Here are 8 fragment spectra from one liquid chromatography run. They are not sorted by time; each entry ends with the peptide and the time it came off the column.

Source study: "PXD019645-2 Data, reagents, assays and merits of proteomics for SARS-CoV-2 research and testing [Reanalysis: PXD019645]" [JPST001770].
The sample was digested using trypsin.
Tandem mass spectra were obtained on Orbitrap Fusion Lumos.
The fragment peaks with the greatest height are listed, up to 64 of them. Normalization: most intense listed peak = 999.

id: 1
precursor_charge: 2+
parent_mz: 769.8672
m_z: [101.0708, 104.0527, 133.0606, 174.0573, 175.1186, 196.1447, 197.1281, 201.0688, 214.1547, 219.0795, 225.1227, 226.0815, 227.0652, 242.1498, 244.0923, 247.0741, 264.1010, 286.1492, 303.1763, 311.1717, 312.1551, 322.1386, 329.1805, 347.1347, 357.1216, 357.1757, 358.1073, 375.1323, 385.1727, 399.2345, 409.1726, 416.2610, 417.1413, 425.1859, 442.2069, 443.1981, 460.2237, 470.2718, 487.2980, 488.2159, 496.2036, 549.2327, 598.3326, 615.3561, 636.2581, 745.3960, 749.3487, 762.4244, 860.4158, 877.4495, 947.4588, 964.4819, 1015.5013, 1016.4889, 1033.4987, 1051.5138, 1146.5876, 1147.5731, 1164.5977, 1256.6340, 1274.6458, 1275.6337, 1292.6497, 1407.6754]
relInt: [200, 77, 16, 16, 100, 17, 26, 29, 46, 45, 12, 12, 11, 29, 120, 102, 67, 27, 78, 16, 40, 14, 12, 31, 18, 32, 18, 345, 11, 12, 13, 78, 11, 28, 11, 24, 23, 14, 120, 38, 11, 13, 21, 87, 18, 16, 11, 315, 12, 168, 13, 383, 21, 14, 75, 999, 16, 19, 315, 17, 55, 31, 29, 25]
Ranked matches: {"MDQLSSDFQALQR": "99%"}
Fragment assignments: 101.0708 = imm Q, 104.0527 = imm M, 175.1186 = y1, 214.1547 = int QL-CO, 219.0795 = a2, 242.1498 = int QL, 244.0923 = int DQ, 247.0741 = b2, 286.1492 = y2-NH3, 303.1763 = y2, 311.1717 = int QLS-H2O, 329.1805 = int QLS, 347.1347 = a3, 357.1216 = b3-H2O, 357.1757 = int DQL, 358.1073 = b3-NH3, 375.1323 = b3, 399.2345 = y3-NH3, 416.2610 = y3, 460.2237 = a4, 470.2718 = y4-NH3, 487.2980 = y4, 488.2159 = b4, 598.3326 = y5-NH3, 615.3561 = y5, 745.3960 = y6-NH3, 762.4244 = y6, 860.4158 = y7-NH3, 877.4495 = y7, 947.4588 = y8-NH3, 964.4819 = y8, 1033.4987 = y9-H2O, 1051.5138 = y9, 1146.5876 = y10-H2O, 1147.5731 = y10-NH3, 1164.5977 = y10, 1274.6458 = y11-H2O, 1275.6337 = y11-NH3, 1292.6497 = y11, 1407.6754 = y12
RT: 11.4 min

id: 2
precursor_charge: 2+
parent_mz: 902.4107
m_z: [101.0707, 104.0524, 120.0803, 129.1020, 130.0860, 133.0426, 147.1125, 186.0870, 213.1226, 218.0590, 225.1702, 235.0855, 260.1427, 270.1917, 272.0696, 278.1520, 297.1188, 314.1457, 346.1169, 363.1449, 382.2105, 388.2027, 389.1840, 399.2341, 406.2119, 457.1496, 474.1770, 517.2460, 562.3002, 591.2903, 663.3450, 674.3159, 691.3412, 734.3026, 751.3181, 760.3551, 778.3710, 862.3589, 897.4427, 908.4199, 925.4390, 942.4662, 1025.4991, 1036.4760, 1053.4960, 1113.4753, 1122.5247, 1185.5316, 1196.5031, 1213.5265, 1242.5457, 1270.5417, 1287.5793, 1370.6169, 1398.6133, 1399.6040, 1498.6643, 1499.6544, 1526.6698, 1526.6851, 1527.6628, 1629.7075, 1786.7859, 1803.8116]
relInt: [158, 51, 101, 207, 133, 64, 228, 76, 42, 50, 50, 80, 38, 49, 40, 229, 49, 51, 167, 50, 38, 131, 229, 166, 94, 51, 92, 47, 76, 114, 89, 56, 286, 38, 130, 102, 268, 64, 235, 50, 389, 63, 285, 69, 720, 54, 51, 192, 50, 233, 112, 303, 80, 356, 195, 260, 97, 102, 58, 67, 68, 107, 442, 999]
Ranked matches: {"RLEYESFQC[Carbamidomethyl]GQQMK": "99%"}
Fragment assignments: 101.0707 = imm Q, 104.0524 = imm M, 120.0803 = imm F, 129.1020 = y1-H2O, 130.0860 = y1-NH3, 133.0426 = imm C(cam), 147.1125 = y1, 186.0870 = int GQ, 218.0590 = int C[Carbamidomethyl]G, 260.1427 = y2-H2O, 270.1917 = b2, 278.1520 = y2, 314.1457 = int GQQ, 346.1169 = int QC[Carbamidomethyl]G, 382.2105 = b3-NH3, 388.2027 = y3-H2O, 389.1840 = y3-NH3, 399.2341 = b3, 406.2119 = y3, 474.1770 = int QC[Carbamidomethyl]GQ, 517.2460 = y4-NH3, 562.3002 = b4, 591.2903 = y5, 663.3450 = a5, 674.3159 = b5-NH3, 691.3412 = b5, 734.3026 = y6-NH3, 751.3181 = y6, 760.3551 = b6-H2O, 778.3710 = b6, 862.3589 = y7-NH3, 897.4427 = a7, 908.4199 = b7-NH3, 925.4390 = b7, 1025.4991 = a8, 1036.4760 = b8-NH3, 1053.4960 = b8, 1113.4753 = y9, 1185.5316 = a9, 1196.5031 = b9-NH3, 1213.5265 = b9, 1242.5457 = a10, 1270.5417 = b10, 1370.6169 = a11, 1398.6133 = b11, 1498.6643 = a12, 1526.6698 = b12, 1527.6628 = b12 iso1, 1629.7075 = y13-H2O, 1803.8116 = parent
RT: 7.2 min

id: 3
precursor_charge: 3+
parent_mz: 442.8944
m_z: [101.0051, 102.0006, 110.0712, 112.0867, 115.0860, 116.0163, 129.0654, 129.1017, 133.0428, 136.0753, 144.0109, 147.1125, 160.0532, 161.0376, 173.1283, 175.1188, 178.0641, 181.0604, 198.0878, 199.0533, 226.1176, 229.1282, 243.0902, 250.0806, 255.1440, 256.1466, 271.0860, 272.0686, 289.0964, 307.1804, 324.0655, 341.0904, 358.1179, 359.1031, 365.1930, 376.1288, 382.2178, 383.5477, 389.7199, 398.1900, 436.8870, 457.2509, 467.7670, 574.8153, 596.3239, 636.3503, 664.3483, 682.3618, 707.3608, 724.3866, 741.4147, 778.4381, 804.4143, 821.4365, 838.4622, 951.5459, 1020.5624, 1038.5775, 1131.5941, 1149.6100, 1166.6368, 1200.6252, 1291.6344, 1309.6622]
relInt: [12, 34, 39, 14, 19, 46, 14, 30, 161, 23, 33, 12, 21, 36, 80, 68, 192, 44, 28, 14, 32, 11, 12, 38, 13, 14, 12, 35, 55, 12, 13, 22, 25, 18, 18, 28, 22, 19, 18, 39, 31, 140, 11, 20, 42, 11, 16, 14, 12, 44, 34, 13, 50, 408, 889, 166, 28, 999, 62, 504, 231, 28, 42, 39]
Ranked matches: {"C[Carbamidomethyl]QSLPQRPNAR": "99%"}
Fragment assignments: 112.0867 = imm R-NH3, 133.0428 = a1, 175.1188 = y1, 226.1176 = int PQ, 229.1282 = y4^2, 271.0860 = b2-H2O, 272.0686 = b2-NH3, 289.0964 = b2, 307.1804 = y5^2, 358.1179 = b3-H2O, 359.1031 = b3-NH3, 376.1288 = b3, 382.2178 = int PQR, 436.8870 = parent-H2O^3, 457.2509 = y4, 467.7670 = y8-NH3^2, 574.8153 = y10-H2O^2, 596.3239 = y5-NH3, 664.3483 = int PQRPNA, 724.3866 = y6-NH3, 741.4147 = y6, 821.4365 = y7-NH3, 838.4622 = y7, 951.5459 = y8, 1020.5624 = y9-H2O, 1038.5775 = y9, 1149.6100 = y10-NH3, 1166.6368 = y10
RT: 3.7 min

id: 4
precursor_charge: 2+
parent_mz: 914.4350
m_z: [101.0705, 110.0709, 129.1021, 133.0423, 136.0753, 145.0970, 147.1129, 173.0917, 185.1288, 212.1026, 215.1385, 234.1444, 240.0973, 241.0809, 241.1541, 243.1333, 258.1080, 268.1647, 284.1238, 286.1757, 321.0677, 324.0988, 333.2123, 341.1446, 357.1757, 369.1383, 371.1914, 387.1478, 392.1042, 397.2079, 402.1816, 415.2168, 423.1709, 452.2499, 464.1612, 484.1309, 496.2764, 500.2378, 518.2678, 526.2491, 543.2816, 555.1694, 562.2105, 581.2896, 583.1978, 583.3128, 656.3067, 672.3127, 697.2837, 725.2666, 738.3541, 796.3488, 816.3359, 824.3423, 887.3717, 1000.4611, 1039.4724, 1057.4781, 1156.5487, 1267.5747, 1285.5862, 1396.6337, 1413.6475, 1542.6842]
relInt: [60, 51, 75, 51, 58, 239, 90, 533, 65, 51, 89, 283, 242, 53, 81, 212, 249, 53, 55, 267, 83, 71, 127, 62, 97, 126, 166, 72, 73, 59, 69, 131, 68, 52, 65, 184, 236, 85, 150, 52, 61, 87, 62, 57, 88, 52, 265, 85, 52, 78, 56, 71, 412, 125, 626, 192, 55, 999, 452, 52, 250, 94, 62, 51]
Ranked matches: {"TALEQEVGLAC[Carbamidomethyl]C[Carbamidomethyl]YVSK": "99%"}
Fragment assignments: 101.0705 = imm Q, 129.1021 = y1-H2O, 133.0423 = imm C(cam), 136.0753 = imm Y, 145.0970 = a2, 147.1129 = y1, 173.0917 = b2, 185.1288 = int AL, 215.1385 = int LE-CO, 234.1444 = y2, 240.0973 = int EQ-H2O, 243.1333 = int LE, 258.1080 = int EQ, 268.1647 = b3-H2O, 286.1757 = b3, 321.0677 = int C[Carbamidomethyl]C[Carbamidomethyl], 324.0988 = int C[Carbamidomethyl]Y, 333.2123 = y3, 357.1757 = int QEV, 369.1383 = int EQE-H2O, 371.1914 = int LEQ, 387.1478 = int EQE, 392.1042 = int AC[Carbamidomethyl]C[Carbamidomethyl], 397.2079 = b4-H2O, 402.1816 = int GLAC[Carbamidomethyl], 415.2168 = b4, 423.1709 = int C[Carbamidomethyl]YV, 484.1309 = int C[Carbamidomethyl]C[Carbamidomethyl]Y, 496.2764 = y4, 500.2378 = int LEQE, 526.2491 = b5-NH3, 543.2816 = b5, 555.1694 = int AC[Carbamidomethyl]C[Carbamidomethyl]Y, 583.1978 = int C[Carbamidomethyl]C[Carbamidomethyl]YV, 656.3067 = y5, 672.3127 = b6, 816.3359 = y6, 887.3717 = y7, 1000.4611 = y8, 1039.4724 = y9-H2O, 1057.4781 = y9, 1156.5487 = y10, 1267.5747 = y11-H2O, 1285.5862 = y11, 1396.6337 = y12-NH3, 1413.6475 = y12, 1542.6842 = y13
RT: 11.8 min

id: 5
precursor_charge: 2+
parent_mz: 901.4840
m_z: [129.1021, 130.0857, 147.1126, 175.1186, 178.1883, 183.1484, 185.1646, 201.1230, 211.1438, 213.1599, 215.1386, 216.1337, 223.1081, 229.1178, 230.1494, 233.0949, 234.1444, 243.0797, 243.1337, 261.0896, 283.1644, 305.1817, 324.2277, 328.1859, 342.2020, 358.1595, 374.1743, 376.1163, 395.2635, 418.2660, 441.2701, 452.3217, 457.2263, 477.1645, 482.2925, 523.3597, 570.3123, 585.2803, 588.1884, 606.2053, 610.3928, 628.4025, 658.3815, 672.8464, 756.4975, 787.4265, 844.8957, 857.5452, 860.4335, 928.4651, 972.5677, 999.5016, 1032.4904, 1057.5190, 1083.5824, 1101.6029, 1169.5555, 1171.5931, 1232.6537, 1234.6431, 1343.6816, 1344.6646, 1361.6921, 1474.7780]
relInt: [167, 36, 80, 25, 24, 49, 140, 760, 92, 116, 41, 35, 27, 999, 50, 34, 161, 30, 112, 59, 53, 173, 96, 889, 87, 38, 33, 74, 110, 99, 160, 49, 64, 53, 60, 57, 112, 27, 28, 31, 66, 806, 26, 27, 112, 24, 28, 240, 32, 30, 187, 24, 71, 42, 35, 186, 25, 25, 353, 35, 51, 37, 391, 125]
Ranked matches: {"DIVIEMEDTKPLLASK": "99%"}
Fragment assignments: 129.1021 = y1-H2O, 130.0857 = y1-NH3, 147.1126 = y1, 183.1484 = int PL-CO, 185.1646 = int IV-CO, 201.1230 = a2, 211.1438 = int PL, 213.1599 = int IV, 215.1386 = int IE-CO, 216.1337 = y2-H2O, 229.1178 = b2, 230.1494 = int TK, 233.0949 = int EM-CO, 234.1444 = y2, 243.0797 = int EM-H2O, 243.1337 = int IE, 261.0896 = int EM, 305.1817 = y3, 324.2277 = int PLL, 328.1859 = b3, 342.2020 = int VIE, 374.1743 = int IEM, 376.1163 = int MED, 395.2635 = int PLLA, 418.2660 = y4, 441.2701 = b4, 452.3217 = int KPLL, 477.1645 = int MEDT, 570.3123 = b5, 610.3928 = y6-H2O, 628.4025 = y6, 756.4975 = y7, 787.4265 = y14^2, 857.5452 = y8, 972.5677 = y9, 1101.6029 = y10, 1232.6537 = y11, 1343.6816 = y12-H2O, 1344.6646 = y12-NH3, 1361.6921 = y12, 1474.7780 = y13
RT: 12.7 min

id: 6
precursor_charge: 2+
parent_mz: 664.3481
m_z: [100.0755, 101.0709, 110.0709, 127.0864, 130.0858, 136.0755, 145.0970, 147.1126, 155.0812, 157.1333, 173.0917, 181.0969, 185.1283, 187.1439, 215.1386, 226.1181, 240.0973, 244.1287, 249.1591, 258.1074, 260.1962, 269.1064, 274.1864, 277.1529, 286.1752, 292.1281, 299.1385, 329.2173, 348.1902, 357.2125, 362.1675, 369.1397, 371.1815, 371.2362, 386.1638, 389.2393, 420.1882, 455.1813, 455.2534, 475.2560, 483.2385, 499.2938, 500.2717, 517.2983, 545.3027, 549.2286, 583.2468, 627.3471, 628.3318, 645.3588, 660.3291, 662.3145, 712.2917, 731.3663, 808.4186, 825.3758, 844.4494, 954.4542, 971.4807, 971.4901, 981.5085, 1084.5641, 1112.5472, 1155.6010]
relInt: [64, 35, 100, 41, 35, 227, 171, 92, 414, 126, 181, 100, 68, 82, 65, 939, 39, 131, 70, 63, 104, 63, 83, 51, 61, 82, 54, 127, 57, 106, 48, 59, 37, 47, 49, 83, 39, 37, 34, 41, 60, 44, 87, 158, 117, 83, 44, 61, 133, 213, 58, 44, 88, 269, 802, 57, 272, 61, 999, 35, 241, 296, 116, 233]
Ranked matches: {"ATALYYQQELK": "99%"}
Fragment assignments: 101.0709 = imm Q, 130.0858 = y1-NH3, 136.0755 = imm Y, 145.0970 = a2, 147.1126 = y1, 155.0812 = b2-H2O, 157.1333 = int AL-CO, 173.0917 = b2, 185.1283 = int AL, 226.1181 = b3-H2O, 240.0973 = int QE-H2O, 244.1287 = b3, 249.1591 = int LY-CO, 258.1074 = int QE, 260.1962 = y2, 277.1529 = int LY, 286.1752 = int TAL, 292.1281 = int YQ, 329.2173 = a4, 348.1902 = int ALY, 357.2125 = b4, 386.1638 = int QQE, 389.2393 = y3, 420.1882 = int YQQ, 500.2717 = y4-NH3, 517.2983 = y4, 549.2286 = int YQQE, 583.2468 = int YYQQ, 627.3471 = y5-H2O, 628.3318 = y5-NH3, 645.3588 = y5, 808.4186 = y6, 954.4542 = y7-NH3, 971.4807 = y7, 1084.5641 = y8, 1155.6010 = y9
RT: 8.7 min

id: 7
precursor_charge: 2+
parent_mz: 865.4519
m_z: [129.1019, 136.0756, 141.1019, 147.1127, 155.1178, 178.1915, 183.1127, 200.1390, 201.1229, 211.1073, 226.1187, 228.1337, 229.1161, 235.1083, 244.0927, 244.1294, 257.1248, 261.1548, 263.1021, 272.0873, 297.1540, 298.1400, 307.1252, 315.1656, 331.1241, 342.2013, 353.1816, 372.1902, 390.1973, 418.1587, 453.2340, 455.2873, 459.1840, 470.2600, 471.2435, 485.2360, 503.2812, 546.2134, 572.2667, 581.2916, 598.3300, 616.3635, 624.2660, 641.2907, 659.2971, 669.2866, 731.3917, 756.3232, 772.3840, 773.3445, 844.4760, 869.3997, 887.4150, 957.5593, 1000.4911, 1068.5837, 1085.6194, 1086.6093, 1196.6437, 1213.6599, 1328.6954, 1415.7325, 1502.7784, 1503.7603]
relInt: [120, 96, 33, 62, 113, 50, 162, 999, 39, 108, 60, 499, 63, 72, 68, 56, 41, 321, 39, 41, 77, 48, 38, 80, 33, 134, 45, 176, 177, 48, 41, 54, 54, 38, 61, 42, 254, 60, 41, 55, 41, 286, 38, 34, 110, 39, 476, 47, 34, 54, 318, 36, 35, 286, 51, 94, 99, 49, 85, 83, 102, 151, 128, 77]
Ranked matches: {"NLSSDQQLIDLLENK": "99%"}
Fragment assignments: 129.1019 = y1-H2O, 147.1127 = y1, 183.1127 = int LS-H2O, 200.1390 = a2, 201.1229 = int LS, 211.1073 = b2-NH3, 228.1337 = b2, 229.1161 = int ID, 244.0927 = int DQ, 244.1294 = y2-NH3, 257.1248 = int QQ, 261.1548 = y2, 297.1540 = b3-H2O, 298.1400 = b3-NH3, 315.1656 = b3, 331.1241 = int SDQ, 342.2013 = int LID, 372.1902 = y3-H2O, 390.1973 = y3, 418.1587 = int SSDQ, 455.2873 = int LIDL, 459.1840 = int SDQQ, 470.2600 = int QLID, 471.2435 = int DLLE, 485.2360 = int DQQL, 503.2812 = y4, 598.3300 = y10-H2O^2, 616.3635 = y5, 731.3917 = y6, 773.3445 = b7, 844.4760 = y7, 869.3997 = b8-NH3, 957.5593 = y8, 1068.5837 = y9-NH3, 1085.6194 = y9, 1196.6437 = y10-NH3, 1328.6954 = y11, 1415.7325 = y12, 1502.7784 = y13
RT: 14.7 min

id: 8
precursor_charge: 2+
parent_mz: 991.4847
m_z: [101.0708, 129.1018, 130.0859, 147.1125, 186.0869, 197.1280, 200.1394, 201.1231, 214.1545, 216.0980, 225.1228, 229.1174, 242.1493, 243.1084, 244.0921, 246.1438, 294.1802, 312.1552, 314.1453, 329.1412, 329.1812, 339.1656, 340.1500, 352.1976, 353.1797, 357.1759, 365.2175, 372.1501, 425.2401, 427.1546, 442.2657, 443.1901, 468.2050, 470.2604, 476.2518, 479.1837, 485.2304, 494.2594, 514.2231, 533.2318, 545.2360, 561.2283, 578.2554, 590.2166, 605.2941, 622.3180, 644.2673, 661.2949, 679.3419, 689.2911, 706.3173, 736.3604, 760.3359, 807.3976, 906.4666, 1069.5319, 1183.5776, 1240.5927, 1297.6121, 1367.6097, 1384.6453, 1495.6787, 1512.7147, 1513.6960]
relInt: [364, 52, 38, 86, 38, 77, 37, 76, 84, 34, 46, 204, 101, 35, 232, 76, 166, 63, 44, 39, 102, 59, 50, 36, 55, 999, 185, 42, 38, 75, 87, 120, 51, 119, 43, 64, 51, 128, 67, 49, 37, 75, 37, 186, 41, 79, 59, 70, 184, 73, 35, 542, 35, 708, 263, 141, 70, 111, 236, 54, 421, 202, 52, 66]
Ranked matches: {"LDQIQSGGNYVAGGQEAFK": "99%"}
Fragment assignments: 101.0708 = imm Q, 129.1018 = y1-H2O, 130.0859 = y1-NH3, 147.1125 = y1, 186.0869 = int GQ, 201.1231 = a2, 214.1545 = int QI-CO, 216.0980 = int QS, 229.1174 = b2, 242.1493 = int QI, 243.1084 = int GGQ, 244.0921 = int DQ, 294.1802 = y2, 314.1453 = int AGGQ, 329.1812 = a3, 339.1656 = b3-H2O, 340.1500 = b3-NH3, 357.1759 = b3, 365.2175 = y3, 372.1501 = int GGQE, 442.2657 = a4, 470.2604 = b4, 476.2518 = y4-H2O, 485.2304 = int DQIQ, 494.2594 = y4, 605.2941 = y5-NH3, 622.3180 = y5, 679.3419 = y6, 736.3604 = y7, 807.3976 = y8, 906.4666 = y9, 1069.5319 = y10, 1183.5776 = y11, 1240.5927 = y12, 1297.6121 = y13, 1367.6097 = y14-NH3, 1384.6453 = y14, 1495.6787 = y15-NH3, 1512.7147 = y15
RT: 9.6 min